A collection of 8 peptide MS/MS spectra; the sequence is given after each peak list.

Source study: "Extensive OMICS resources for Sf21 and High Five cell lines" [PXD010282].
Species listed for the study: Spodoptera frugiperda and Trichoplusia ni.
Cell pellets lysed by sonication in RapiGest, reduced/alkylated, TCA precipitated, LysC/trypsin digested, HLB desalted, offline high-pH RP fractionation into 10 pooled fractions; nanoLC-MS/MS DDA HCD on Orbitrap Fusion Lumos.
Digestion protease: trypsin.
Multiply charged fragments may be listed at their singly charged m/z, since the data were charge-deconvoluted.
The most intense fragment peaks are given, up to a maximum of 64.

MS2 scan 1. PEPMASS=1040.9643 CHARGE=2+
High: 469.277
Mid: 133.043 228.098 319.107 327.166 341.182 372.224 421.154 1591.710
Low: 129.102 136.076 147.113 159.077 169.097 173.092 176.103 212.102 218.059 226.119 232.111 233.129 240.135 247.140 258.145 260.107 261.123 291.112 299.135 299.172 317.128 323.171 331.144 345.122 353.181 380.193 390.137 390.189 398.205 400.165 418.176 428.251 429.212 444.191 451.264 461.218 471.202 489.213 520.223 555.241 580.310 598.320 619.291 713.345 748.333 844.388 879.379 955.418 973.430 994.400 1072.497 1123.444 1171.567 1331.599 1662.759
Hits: {"TGC(cam)VAPYC(cam)VVEMDEPPQK with an M+1 precursor": "very strong"}
Explained intensity: 75%
Backbone bonds with an ion: 14 of 17
Labelled peaks: 129.102 y1-H2O; 133.043 C(cam) immonium; 136.076 Y immonium; 147.113 y1; 159.077 b2; 169.097 internal AP; 218.059 internal GC(cam); 226.119 internal PQ; 232.111 internal C(cam)V-CO; 233.129 internal PY-CO; 258.145 y2-NH3; 260.107 internal C(cam)V; 261.123 internal PY; 291.112 a3; 317.128 internal GC(cam)V; 319.107 b3; 323.171 internal PPQ; 331.144 internal C(cam)VA; 372.224 y3; 400.165 b4-H2O; 418.176 b4; 421.154 internal PYC(cam); 451.264 y4-H2O; 461.218 a5; 469.277 y4; 471.202 b5-H2O; 489.213 b5; 520.223 internal PYC(cam)V; 580.310 y5-H2O; 598.320 y5; 619.291 internal PYC(cam)VV; 713.345 y6; 748.333 internal PYC(cam)VVE; 844.388 y7; 955.418 y8-H2O; 973.430 y8; 1072.497 y9; 1171.567 y10; 1331.599 y11; 1591.710 y13; 1662.759 y14

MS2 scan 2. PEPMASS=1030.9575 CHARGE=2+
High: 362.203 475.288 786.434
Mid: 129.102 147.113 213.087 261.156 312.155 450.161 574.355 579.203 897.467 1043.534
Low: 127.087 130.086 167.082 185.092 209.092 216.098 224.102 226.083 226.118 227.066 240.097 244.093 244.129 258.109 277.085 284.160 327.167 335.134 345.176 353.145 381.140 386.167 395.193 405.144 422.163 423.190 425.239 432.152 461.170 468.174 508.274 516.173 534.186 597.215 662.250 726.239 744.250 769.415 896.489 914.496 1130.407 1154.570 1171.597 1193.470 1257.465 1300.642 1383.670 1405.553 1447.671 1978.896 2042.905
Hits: {"QN(deam)GPSEM(ox)EQEQPDVITNK": "very strong"}
Explained intensity: 81%
Backbone bonds with an ion: 12 of 17
Protein match: Vacuolar protein sorting-associated protein 26 (LOC118277035, A0A2H1WUD2)
Species: Spodoptera frugiperda
Labelled peaks: 129.102 y1-H2O; 130.086 y1-NH3; 147.113 y1; 167.082 internal PS-H2O; 185.092 internal PS; 213.087 internal PD; 216.098 a2; 226.083 b2-H2O; 226.118 internal QP; 227.066 b2-NH3; 240.097 internal EQ-H2O; 244.093 b2; 244.129 y2-NH3; 258.109 internal EQ; 261.156 y2; 277.085 internal EM(ox); 312.155 internal PDV; 345.176 y3-NH3; 362.203 y3; 381.140 b4-NH3; 386.167 internal QEQ; 405.144 internal M(ox)EQ; 425.239 internal PDVI; 461.170 internal PSEM(ox); 468.174 b5-NH3; 475.288 y4; 534.186 internal EM(ox)EQ; 574.355 y5; 597.215 b6-NH3; 744.250 b7-NH3; 769.415 y7-NH3; 786.434 y7; 896.489 y8-H2O; 897.467 y8-NH3; 914.496 y8; 1043.534 y9; 1130.407 b10-NH3; 1154.570 y10-NH3; 1171.597 y10; 1257.465 b11-H2O; 1300.642 y11; 1383.670 y12-CH4SO; 1447.671 y12

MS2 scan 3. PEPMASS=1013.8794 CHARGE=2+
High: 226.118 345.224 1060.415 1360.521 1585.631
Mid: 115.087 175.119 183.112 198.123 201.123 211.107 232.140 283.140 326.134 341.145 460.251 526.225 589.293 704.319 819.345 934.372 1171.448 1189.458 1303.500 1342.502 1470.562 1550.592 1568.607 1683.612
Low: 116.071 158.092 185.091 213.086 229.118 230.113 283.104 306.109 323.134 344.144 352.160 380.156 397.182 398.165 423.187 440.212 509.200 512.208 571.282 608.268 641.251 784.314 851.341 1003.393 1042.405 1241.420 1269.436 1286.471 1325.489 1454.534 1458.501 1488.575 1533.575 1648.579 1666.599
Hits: {"EVDPQGNEGS(ph)DDDEDLGR": "very strong"}
Explained intensity: 74%
Backbone bonds with an ion: 11 of 17
Labelled peaks: 158.092 y1-NH3; 175.119 y1; 185.091 internal DP-CO; 198.123 internal PQ-CO; 201.123 a2; 211.107 b2-H2O; 213.086 internal DP; 226.118 internal PQ; 229.118 b2; 232.140 y2; 283.140 internal PQG; 326.134 b3-H2O; 341.145 internal DPQ; 344.144 b3; 345.224 y3; 397.182 internal PQGN; 398.165 internal DPQG; 423.187 b4-H2O; 440.212 internal VDPQ; 460.251 y4; 526.225 internal PQGNE; 571.282 y5-H2O; 589.293 y5; 608.268 b6-H2O; 704.319 y6; 819.345 y7; 934.372 y8; 1003.393 y9-H3PO4; 1060.415 y10-H3PO4; 1189.458 y11-H3PO4; 1303.500 y12-H3PO4; 1360.521 y13-H3PO4; 1458.501 y13; 1488.575 y14-H3PO4; 1585.631 y15-H3PO4; 1683.612 y15

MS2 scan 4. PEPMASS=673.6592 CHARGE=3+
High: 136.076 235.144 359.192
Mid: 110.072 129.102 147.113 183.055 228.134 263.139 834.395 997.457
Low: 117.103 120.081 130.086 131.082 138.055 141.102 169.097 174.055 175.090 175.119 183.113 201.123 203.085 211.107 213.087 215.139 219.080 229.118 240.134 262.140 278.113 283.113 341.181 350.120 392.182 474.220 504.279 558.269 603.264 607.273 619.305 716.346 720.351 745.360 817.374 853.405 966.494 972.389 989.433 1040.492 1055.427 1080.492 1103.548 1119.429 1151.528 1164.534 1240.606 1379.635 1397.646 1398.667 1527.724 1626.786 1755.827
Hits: {"YVEVEGTHHIHLEDPDK with an M+1 precursor": "very strong"}
Explained intensity: 59%
Backbone bonds with an ion: 14 of 16
Protein match: Probable serine hydrolase (LOC118269077, A0A2H1W9W4)
Species: Spodoptera frugiperda
Labelled peaks: 110.072 H immonium; 129.102 y1-H2O; 130.086 y1-NH3; 136.076 Y immonium; 147.113 y1; 201.123 internal VE-CO; 211.107 internal VE-H2O; 213.087 internal DP; 229.118 internal VE; 235.144 a2; 262.140 y2; 263.139 b2; 341.181 y3-H2O; 359.192 y3; 392.182 b3; 474.220 y4; 603.264 y5; 716.346 y6; 853.405 y7; 966.494 y8; 1103.548 y9; 1240.606 y10; 1398.667 y12; 1527.724 y13; 1626.786 y14; 1755.827 y15

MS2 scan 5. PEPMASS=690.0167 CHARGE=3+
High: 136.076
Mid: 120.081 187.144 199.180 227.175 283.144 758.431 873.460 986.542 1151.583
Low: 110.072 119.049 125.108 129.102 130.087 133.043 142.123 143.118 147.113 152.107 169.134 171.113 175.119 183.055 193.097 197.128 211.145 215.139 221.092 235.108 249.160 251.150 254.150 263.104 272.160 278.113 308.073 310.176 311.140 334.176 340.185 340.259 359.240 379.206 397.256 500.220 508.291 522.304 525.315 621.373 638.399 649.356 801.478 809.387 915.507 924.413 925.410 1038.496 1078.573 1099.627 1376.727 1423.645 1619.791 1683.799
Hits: {"LTGLC(cam)M(ox)SW(kyn)LIDHVYAIR": "strong"}
Explained intensity: 62%
Backbone bonds with an ion: 12 of 16
Labelled peaks: 110.072 H immonium; 133.043 C(cam) immonium; 136.076 Y immonium; 143.118 internal GL-CO; 171.113 internal GL; 175.119 y1; 187.144 a2; 197.128 b2-H2O; 199.180 internal LI-CO; 215.139 b2; 227.175 internal LI; 235.108 internal YA; 254.150 b3-H2O; 272.160 b3; 278.113 internal SW(kyn); 308.073 internal C(cam)M(ox); 334.176 internal VYA; 359.240 y3; 522.304 y4; 621.373 y5; 758.431 y6; 873.460 y7; 986.542 y8; 1099.627 y9; 1376.727 y11; 1619.791 y13-CH4SO; 1683.799 y13

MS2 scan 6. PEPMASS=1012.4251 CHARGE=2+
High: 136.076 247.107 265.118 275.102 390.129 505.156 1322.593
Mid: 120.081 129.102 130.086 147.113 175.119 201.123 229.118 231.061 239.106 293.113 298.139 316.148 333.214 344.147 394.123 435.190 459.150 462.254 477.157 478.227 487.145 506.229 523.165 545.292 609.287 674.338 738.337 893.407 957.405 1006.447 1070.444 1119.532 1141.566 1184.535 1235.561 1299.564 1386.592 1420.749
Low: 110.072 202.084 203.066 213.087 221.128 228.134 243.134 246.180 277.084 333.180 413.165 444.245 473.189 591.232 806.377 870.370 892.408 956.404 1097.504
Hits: {"EYDDLSDLNSMEM(ox)ESVK with an M+3 precursor": "very strong"}
Explained intensity: 55%
Backbone bonds with an ion: 10 of 16
Labelled peaks: 129.102 y1-H2O; 130.086 y1-NH3; 136.076 Y immonium; 147.113 y1; 246.180 y2; 265.118 a2; 275.102 b2-H2O; 293.113 b2; 298.139 internal DLS-H2O; 316.148 internal DLS; 333.214 y3; 344.147 internal DDL; 390.129 b3-H2O; 394.123 internal YDD; 444.245 y4-H2O; 462.254 y4; 505.156 b4-H2O; 523.165 b4; 545.292 y5-CH4SO; 609.287 y5; 674.338 y6-CH4SO; 738.337 y6; 892.408 y8-CH4SO; 893.407 y8-CH4SO M+1; 956.404 y8; 957.405 y8 M+1; 1006.447 y9-CH4SO; 1070.444 y9; 1119.532 y10-CH4SO

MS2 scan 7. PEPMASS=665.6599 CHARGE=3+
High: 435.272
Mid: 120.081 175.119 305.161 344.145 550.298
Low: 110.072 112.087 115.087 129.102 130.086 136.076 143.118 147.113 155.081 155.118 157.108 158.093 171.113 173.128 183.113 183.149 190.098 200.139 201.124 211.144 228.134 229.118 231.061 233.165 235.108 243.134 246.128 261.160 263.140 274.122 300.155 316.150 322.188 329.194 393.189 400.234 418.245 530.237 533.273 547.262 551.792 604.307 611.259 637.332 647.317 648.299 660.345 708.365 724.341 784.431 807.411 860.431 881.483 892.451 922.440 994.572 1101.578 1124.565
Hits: {"GLESHLATSLDFLW(diox)AM(ox)R": "strong"}
Explained intensity: 30%
Backbone bonds with an ion: 9 of 16
Labelled peaks: 110.072 H immonium; 112.087 R-NH3 immonium; 120.081 F immonium; 143.118 a2; 157.108 y1-H2O; 158.093 y1-NH3; 171.113 b2; 175.119 y1; 300.155 b3; 316.150 internal SLD; 322.188 internal HLA; 329.194 y3-CH4SO; 393.189 y3; 547.262 y4-CH4SO; 611.259 y4; 637.332 b6; 660.345 y5-CH4SO; 708.365 b7; 724.341 y5; 807.411 y6-CH4SO; 922.440 y7-CH4SO; 1124.565 b11

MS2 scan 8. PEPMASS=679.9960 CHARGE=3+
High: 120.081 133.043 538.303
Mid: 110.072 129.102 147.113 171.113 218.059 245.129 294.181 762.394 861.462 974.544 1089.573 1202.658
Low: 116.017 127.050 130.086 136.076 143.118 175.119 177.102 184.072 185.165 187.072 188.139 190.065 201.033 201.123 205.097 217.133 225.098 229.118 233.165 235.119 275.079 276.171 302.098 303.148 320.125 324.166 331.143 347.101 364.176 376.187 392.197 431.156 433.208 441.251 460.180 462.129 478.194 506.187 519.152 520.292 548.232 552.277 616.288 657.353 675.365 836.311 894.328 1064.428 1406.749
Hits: {"LGC(cam)GEN(deam)GFLDIVSHPFFK": "strong"}
Explained intensity: 87%
Backbone bonds with an ion: 13 of 17
Labelled peaks: 110.072 H immonium; 120.081 F immonium; 129.102 y1-H2O; 130.086 y1-NH3; 133.043 C(cam) immonium; 143.118 a2; 147.113 y1; 171.113 b2; 177.102 internal GF-CO; 187.072 internal GE; 190.065 internal GC(cam)-CO; 201.123 internal LD-CO; 205.097 internal GF; 217.133 internal PF-CO; 218.059 internal GC(cam); 225.098 internal SH; 229.118 internal LD; 235.119 internal HP; 245.129 internal PF; 275.079 internal GC(cam)G; 276.171 y2-H2O; 294.181 y2; 302.098 internal GEN(deam); 303.148 a3; 320.125 internal N(deam)GF; 324.166 internal VSH; 331.143 b3; 347.101 internal C(cam)GE; 376.187 internal FLD; 392.197 internal PFF; 433.208 internal N(deam)GFL; 441.251 y3; 462.129 internal C(cam)GEN(deam); 520.292 y4-H2O; 538.303 y4; 675.365 y5; 762.394 y6; 861.462 y7; 974.544 y8; 1064.428 b10; 1089.573 y9; 1202.658 y10; 1406.749 y12